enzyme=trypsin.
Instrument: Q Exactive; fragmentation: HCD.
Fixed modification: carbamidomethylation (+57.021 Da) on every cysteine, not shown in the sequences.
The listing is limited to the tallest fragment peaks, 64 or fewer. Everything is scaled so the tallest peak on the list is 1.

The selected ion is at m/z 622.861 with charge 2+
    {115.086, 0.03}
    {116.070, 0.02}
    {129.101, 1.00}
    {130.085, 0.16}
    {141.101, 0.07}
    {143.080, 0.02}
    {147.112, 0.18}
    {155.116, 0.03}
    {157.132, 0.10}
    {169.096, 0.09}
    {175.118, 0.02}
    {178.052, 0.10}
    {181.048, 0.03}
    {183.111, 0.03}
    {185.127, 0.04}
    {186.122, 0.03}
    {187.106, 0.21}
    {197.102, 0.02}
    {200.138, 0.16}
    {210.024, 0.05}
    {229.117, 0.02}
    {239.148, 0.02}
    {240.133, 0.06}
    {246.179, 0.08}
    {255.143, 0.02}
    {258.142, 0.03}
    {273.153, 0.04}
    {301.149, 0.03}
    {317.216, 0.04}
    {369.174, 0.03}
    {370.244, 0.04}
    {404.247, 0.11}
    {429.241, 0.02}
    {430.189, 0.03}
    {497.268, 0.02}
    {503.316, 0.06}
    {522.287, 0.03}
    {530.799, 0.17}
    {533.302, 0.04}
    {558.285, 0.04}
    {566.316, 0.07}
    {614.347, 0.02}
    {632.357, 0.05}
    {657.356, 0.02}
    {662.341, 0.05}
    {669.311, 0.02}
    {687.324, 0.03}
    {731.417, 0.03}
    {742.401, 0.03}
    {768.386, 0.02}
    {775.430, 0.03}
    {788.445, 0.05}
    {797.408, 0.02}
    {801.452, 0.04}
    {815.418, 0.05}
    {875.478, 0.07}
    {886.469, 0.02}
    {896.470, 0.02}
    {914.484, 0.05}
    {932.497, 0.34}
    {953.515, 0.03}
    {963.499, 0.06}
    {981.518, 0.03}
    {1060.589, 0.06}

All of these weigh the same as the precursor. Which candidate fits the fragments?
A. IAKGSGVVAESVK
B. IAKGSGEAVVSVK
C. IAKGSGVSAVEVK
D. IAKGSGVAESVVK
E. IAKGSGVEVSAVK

Option E.

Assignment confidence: almost certain, 99%
Ions assigned: 129.101 is y1-H2O; 130.085 is y1-NH3; 147.112 is y1; 157.132 is a2; 169.096 is int VS-H2O; 185.127 is b2; 186.122 is int KG; 187.106 is int VS; 200.138 is int AK; 229.117 is int VE; 240.133 is int VSA-H2O; 246.179 is y2; 255.143 is int KGS-H2O; 258.142 is int VSA; 273.153 is int KGS; 301.149 is int GSGV; 317.216 is y3; 370.244 is b4; 404.247 is y4; 429.241 is y9-H2O^2+; 497.268 is b6-NH3; 503.316 is y5; 522.287 is y11-NH3^2+; 530.799 is y11^2+; 566.316 is y12^2+; 614.347 is precursor-NH3^2+; 632.357 is y6; 731.417 is y7; 742.401 is b8; 788.445 is y8; 875.478 is y9; 914.484 is y10-H2O; 932.497 is y10; 981.518 is b11-H2O; 1060.589 is y11